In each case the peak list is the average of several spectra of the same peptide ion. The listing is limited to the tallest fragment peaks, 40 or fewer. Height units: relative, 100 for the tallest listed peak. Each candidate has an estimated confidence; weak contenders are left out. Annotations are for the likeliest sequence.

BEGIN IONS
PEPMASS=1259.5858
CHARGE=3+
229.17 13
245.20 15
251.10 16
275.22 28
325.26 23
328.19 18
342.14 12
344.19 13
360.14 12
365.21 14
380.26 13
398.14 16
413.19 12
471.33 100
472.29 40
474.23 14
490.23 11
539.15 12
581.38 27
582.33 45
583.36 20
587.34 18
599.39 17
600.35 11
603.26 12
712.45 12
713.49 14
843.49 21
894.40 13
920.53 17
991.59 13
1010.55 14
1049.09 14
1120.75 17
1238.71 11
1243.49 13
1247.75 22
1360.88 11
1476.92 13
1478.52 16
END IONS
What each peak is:
  275.22 y3
  471.33 y5
  599.39 y6
  712.45 y7
  843.49 y8
  1247.75 y11
  1360.88 y12
  1478.52 y27²⁺
  251.10 b2
  398.14 b3
  581.38 y6-H2O
  582.33 y6-NH3
  472.29 y5 iso1
  583.36 y6-NH3 iso1
Leading candidate: YSM[Oxidation]PVPMMNIIN[Deamidated]GGEHADNNVDIQEFMIQPVGAK (confidence 40%); or YSM[Oxidation]PVPMMNIINGGEHADNN[Deamidated]VDIQEFMIQPVGAK (confidence 15%); or YSM[Oxidation]PVPMMNIINGGEHADN[Deamidated]NVDIQEFMIQPVGAK (confidence 15%); or YSM[Oxidation]PVPMMN[Deamidated]IINGGEHADNNVDIQEFMIQPVGAK (confidence 10%)
The site of the modification is ambiguous.
Protein: Enolase (eno, P0A6P9) | Protein positions: 144-177

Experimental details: The sample derives from Escherichia coli. Tandem mass spectra were obtained by HCD. The fragment scans are low resolution (about ±0.5 m/z).